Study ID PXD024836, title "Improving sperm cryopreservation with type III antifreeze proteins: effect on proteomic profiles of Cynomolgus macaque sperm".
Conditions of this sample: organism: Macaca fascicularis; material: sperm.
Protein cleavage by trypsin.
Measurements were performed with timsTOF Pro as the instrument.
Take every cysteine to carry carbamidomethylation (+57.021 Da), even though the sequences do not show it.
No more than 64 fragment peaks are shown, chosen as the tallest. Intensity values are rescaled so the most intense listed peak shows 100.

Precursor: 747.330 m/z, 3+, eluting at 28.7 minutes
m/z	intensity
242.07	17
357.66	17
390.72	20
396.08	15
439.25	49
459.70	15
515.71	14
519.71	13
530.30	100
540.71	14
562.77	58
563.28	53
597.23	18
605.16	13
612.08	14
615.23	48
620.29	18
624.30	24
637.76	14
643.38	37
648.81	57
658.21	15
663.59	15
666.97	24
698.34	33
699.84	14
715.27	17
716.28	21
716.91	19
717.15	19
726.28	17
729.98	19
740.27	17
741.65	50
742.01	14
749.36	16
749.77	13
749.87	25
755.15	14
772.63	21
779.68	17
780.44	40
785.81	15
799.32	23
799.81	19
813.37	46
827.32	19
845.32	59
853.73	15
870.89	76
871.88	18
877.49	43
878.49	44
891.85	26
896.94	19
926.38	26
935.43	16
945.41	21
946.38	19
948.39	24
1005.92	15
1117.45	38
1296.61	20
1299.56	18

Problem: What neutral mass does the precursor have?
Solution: By the relation M = (m/z − 1.00728) × 3, M is 2238.968 Da.

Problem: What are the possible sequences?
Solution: (-17.03)-QMEKDETVGDCSPHIANIGR
How sure: 0.99

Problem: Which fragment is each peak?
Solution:
* 390.72 = y7²⁺
* 439.25 = y8²⁺
* 530.30 = y5
* 562.77 = y10²⁺
* 597.23 = b5-H2O
* 615.23 = b5
* 620.29 = y11²⁺
* 643.38 = y6
* 648.81 = y12²⁺
* 698.34 = y13²⁺
* 741.65 = p-NH3³⁺
* 780.44 = y7
* 799.32 = b14²⁺
* 813.37 = y15²⁺
* 827.32 = b7-H2O
* 845.32 = b7
* 870.89 = y16²⁺
* 877.49 = y8
* 878.49 = y8 isotope
* 926.38 = b8-H2O
* 948.39 = b17²⁺
* 1296.61 = y12

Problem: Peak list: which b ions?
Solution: b5, b7, b14 and b17.

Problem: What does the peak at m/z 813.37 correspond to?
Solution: That peak, m/z 813.37, is y15²⁺: the last 15 residues (ETVGDCSPHIANIGR), charge 2+.

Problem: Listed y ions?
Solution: y5, y6, y7, y8, y10, y11, y12, y13, y15 and y16.